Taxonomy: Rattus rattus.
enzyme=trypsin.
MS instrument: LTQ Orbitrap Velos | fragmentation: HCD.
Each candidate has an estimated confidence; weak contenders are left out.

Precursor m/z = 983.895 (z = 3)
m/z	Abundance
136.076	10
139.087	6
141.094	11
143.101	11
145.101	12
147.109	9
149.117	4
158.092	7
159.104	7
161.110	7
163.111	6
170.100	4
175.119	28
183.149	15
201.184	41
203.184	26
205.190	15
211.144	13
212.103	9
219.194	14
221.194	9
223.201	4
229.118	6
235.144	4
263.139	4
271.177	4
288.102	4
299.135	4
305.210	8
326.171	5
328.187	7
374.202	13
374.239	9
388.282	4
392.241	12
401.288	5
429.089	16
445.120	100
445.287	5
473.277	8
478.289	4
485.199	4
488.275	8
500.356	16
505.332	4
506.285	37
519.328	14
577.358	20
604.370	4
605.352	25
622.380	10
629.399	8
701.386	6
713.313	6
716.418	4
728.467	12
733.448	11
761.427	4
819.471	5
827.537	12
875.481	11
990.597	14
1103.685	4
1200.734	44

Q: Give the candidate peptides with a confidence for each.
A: (itraq8)-SNVK(itraq8)PNSGELDPLYVVEVLLR, 99%

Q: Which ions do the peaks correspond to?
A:
* 1200.734 = y10
* 506.285 = b2
* 175.119 = y1
* 605.352 = b3
* 577.358 = a3
* 500.356 = y4
* 519.328 = b4 2+
* 990.597 = y8
* 374.202 = internal PLY
* 728.467 = y6
* 827.537 = y7
* 392.241 = b1
* 875.481 = b11 2+
* 136.076 = immonium Y
* 305.210 = whole tag
* 488.275 = b2-H2O
* 629.399 = y5
* 473.277 = internal PLYV
* 158.092 = y1-NH3
* 328.187 = internal VVE
* 701.386 = internal PLYVVE
* 326.171 = internal LDP
* 401.288 = y3
* 299.135 = internal PNS
* 478.289 = a2
* 271.177 = y2-NH3
* 761.427 = b9 2+
* 485.199 = internal PNSGE
* 1103.685 = y9

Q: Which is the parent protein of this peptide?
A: Exosome RNA helicase MTR4 (Mtrex, A0A8I5ZXU0, Rattus norvegicus), residues 681 to 701.